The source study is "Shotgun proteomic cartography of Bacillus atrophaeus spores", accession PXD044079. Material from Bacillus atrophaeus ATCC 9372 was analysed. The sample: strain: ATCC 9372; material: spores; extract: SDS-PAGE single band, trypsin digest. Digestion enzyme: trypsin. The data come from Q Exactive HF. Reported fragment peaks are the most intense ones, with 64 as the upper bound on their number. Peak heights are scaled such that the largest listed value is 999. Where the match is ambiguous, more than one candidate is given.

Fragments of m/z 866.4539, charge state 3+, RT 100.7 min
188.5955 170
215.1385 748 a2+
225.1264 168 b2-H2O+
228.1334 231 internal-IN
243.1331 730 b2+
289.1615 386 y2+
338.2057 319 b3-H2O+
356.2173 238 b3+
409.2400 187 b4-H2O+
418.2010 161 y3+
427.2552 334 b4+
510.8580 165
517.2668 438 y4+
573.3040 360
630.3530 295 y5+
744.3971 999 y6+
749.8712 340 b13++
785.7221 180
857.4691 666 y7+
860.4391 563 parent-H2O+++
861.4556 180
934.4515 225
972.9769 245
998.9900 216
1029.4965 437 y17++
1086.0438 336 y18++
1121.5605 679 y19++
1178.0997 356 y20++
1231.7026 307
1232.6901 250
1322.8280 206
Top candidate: ELLAINNRKEDSDELINIVENR, probability 0.99
Chemical formula: C109H185N33O40; Calculated monoisotopic mass: 2596.3457 Da; Matched intensity: 77%; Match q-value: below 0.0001; Observed mass: 2596.340 Da